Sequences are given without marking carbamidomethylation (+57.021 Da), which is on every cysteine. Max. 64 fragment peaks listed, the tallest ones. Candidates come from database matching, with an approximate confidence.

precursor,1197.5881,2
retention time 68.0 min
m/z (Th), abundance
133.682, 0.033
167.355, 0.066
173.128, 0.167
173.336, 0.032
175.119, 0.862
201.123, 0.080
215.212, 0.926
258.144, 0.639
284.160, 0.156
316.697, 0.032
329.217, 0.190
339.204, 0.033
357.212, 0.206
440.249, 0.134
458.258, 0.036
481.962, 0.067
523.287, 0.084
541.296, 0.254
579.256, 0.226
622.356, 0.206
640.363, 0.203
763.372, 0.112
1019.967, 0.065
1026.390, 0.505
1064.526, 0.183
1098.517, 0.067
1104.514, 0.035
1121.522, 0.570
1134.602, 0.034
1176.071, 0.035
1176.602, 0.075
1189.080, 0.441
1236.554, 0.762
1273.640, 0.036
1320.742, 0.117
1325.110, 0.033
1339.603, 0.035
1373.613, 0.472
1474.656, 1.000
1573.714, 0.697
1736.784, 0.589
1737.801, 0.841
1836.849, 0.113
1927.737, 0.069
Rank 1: SLGVTTVYVTHDQTEALTMGDR, probability 0.99
Mods: none
Elemental formula: C101H164N28O37S
Theoretical neutral mass: 2393.1533 Da
Error: +3.5 ppm
Backbone bonds with an ion: 13 of 21
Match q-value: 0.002
Precursor neutral mass: 2393.162 Da
Assignments: 173.128 is a2 | 175.119 is y1 | 201.123 is b2 | 258.144 is b3 | 329.217 is a4 | 339.204 is b4-H2O | 357.212 is b4 | 440.249 is b5-H2O | 458.258 is b5 | 541.296 is b6-H2O | 579.256 is y5 | 640.363 is b7-H2O | 763.372 is y7 | 1121.522 is y10 | 1189.080 is p-NH3(2+) | 1236.554 is y11 | 1273.640 is b12 | 1373.613 is y12 | 1474.656 is y13 | 1573.714 is y14 | 1736.784 is y15 | 1737.801 is y15 isotope

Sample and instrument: The sample was digested using trypsin. The experiment used Q Exactive as its mass spectrometer.